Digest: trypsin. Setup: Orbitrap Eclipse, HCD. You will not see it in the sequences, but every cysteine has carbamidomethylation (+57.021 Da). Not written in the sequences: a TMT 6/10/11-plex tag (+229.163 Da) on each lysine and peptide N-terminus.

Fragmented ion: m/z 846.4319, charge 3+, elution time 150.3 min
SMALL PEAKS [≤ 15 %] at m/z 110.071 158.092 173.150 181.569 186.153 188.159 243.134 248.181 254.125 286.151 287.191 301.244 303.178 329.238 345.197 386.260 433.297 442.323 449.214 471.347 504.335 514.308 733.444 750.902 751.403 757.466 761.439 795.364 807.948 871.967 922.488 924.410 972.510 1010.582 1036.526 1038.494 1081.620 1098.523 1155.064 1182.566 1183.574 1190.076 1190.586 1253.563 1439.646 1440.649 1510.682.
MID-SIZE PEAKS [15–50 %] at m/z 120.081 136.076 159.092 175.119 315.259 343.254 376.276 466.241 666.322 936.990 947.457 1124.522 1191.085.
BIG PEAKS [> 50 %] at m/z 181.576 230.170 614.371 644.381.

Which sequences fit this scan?
  LVSDINRAWESLEEAEYQR [99%]

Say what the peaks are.
y1 +R = 175.119, y2 +Q = 303.178, y3 +Y = 466.241, y5 +AE = 666.322, y6 +E = 795.364, y7 +E = 924.410, y9 +SL = 1124.522, y10 +E = 1253.563, y11 +W = 1439.646, y12 +A = 1510.682, y15^2 +INR = 947.457, b1 +L = 343.254, b2 +V = 442.323, b4 +SD = 644.381, b5 +I = 757.466, b7^2 +NR = 514.308, b11^2 = 750.902, b13^2 +LE = 871.967, b16^2 +EAE = 1036.526, y1-NH3 = 158.092, y2-NH3 = 286.151, y3-NH3 = 449.214, b7-NH3 = 1010.582, b8-NH3 = 1081.620, a1 = 315.259, internal LE = 243.134, Imm-Y = 136.076, Imm-W = 159.092, tag ion = 230.170, b11^2 isotope = 751.403, y11 isotope = 1440.649

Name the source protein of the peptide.
Spectrin beta chain, erythrocytic (Sptb, P15508), residues 388 to 406.

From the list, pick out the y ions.
y1, y2, y3, y5, y6, y7, y9, y10, y11, y12 and y15.

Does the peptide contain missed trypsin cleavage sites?
The count is 1, after R7.

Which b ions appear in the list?
b1, b2, b4, b5, b7, b11, b13 and b16.